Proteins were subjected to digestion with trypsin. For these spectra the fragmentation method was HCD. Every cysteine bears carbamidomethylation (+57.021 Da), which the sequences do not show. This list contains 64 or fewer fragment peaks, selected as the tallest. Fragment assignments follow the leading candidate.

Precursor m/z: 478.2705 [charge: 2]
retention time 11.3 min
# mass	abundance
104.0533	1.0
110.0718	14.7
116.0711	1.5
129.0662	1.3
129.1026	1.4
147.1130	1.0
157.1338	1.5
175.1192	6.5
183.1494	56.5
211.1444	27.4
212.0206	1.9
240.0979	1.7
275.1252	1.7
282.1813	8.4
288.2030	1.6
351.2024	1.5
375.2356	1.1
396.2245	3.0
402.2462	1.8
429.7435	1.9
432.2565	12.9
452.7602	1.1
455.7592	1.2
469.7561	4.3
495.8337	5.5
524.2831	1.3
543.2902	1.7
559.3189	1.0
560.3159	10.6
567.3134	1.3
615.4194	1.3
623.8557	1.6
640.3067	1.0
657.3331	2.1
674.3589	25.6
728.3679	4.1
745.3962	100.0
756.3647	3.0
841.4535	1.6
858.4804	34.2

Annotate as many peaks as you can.
- 745.3962: y7
- 183.1494: a2
- 858.4804: y8
- 211.1444: b2
- 674.3589: y6
- 432.2565: y4
- 560.3159: y5
- 282.1813: b3
- 175.1192: y1
- 469.7561: parent-NH3^2
- 728.3679: y7-NH3
- 396.2245: b4
- 657.3331: y6-NH3
- 429.7435: y8^2
- 543.2902: y5-NH3
- 288.2030: y2
- 841.4535: y8-NH3
- 524.2831: b5
- 375.2356: y3

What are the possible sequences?
PLANQGSLR (firm)

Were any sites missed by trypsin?
Zero missed sites.

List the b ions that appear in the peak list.
b2, b3, b4 and b5.